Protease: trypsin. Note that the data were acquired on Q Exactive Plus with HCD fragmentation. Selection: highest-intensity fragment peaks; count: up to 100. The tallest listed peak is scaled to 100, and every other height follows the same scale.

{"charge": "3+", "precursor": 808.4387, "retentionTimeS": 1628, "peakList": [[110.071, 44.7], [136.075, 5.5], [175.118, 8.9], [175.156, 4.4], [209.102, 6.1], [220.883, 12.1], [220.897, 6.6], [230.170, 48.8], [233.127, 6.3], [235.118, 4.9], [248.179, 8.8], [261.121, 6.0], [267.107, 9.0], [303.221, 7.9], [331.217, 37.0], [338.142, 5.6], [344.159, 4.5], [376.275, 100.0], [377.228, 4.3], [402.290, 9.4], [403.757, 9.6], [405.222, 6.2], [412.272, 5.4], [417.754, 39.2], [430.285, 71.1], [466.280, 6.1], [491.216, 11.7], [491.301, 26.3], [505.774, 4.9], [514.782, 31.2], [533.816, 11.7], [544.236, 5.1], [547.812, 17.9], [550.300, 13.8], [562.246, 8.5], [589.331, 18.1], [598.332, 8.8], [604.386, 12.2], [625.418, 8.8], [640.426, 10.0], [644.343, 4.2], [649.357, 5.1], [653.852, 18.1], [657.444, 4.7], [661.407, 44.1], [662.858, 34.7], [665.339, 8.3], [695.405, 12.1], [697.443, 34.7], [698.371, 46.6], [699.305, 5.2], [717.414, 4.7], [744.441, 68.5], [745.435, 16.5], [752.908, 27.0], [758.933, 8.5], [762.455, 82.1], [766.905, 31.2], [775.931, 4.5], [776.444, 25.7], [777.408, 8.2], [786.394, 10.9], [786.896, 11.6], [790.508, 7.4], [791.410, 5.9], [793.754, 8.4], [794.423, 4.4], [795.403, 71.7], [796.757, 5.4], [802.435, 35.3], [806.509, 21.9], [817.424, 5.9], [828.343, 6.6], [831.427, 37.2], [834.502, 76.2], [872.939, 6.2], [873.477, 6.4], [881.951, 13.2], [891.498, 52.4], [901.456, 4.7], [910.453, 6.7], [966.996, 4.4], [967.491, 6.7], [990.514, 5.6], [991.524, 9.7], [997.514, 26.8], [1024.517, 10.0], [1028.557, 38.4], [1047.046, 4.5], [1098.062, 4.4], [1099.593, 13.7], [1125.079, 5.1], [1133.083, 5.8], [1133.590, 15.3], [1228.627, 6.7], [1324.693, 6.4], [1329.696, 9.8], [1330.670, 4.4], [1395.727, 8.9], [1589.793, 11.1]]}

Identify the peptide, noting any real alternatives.
(+229.16)-TVPLGHPYTEAHETGLDK(+229.16)
Assignment confidence: 0.99

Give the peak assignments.
y1 +K(+229.16)	376.275
y2 +D	491.301
y3 +L	604.386
y4 +G	661.407
y5 +T	762.455
y6 +E	891.498
y7 +H	1028.557
y7++	514.782
y8 +A	1099.593
y8++	550.300
y9 +E	1228.627
y10++ +T	665.339
y12 +PY	1589.793
y12++	795.403
y16++	997.514
y17++ +V	1047.046
b1 +(+229.16)-T	331.217
b2 +V	430.285
b4 +PL	640.426
b5 +G	697.443
b6 +H	834.502
b6++	417.754
b7++ +P	466.280
b8++ +Y	547.812
b9++ +T	598.332
b10++ +E	662.858
b11++ +A	698.371
b12++ +H	766.905
b13++ +E	831.427
b14++ +T	881.951
b15++ +G	910.453
b16++ +L	966.996
b17++ +D	1024.517
y5-H2O	744.441
y5-NH3	745.435
y7-H2O++	505.774
y12-H2O++	786.394
y12-NH3++	786.896
b2-H2O	412.272
b9-H2O++	589.331
b10-H2O++	653.852
b14-H2O++	872.939
b15-H2O++	901.456
a1	303.221
a2	402.290
a6	806.509
precursor-H2O+++	802.435
internal AH	209.102
internal PY-CO	233.127
internal HP	235.118
internal PY	261.121
internal HE	267.107
internal EAH	338.142
internal PLGH	405.222
internal PYTE	491.216
internal PYTEA	562.246
internal PYTEAH	699.305
imm(H)	110.071
imm(Y)	136.075
cleaved tag	230.170
b16++ isotope	967.491

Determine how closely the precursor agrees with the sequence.
The calculated m/z comes out at 808.4372, for an error of +1.8 ppm.